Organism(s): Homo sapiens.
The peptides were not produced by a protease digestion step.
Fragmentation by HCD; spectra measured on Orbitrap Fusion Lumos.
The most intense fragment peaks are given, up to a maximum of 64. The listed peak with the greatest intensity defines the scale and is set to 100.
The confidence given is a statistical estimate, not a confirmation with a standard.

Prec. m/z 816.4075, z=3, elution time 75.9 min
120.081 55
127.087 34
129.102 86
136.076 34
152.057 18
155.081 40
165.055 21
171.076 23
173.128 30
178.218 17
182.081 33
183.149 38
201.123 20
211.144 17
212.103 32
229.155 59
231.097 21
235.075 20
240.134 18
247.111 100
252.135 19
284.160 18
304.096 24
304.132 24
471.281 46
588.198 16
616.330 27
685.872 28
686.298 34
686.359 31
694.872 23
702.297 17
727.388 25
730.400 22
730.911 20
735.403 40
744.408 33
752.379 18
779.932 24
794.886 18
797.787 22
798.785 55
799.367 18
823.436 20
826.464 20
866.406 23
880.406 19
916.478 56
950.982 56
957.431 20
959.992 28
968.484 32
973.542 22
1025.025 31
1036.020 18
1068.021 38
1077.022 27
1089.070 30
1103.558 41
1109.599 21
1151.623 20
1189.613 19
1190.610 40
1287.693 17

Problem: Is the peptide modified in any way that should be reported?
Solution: Yes, namely oxidation on M19.

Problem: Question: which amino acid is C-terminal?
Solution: That is tyrosine (Y).

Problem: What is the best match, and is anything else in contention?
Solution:
1. KTEEKPIFSLNTVASADSM[Oxidation]SIY	0.99

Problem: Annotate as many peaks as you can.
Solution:
120.081 imm F
136.076 imm Y
182.081 y1
616.330 b5
685.872 b12-H2O++
686.359 b12-NH3++
694.872 b12++
735.403 b13-H2O++
744.408 b13++
779.932 b14++
823.436 b15++
826.464 b7
916.478 b17++
950.982 b18-H2O++
959.992 b18++
973.542 b8
1036.020 y19-H2O++
1068.021 b20-H2O++
1077.022 b20++
1287.693 b11

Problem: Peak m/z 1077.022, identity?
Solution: Ion b20++ is the peak at m/z 1077.022: the first 20 residues (KTEEKPIFSLNTVASADSMS), charge 2+.

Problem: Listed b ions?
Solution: b5, b7, b8, b11, b12, b13, b14, b15, b17, b18 and b20.

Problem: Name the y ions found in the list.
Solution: y1.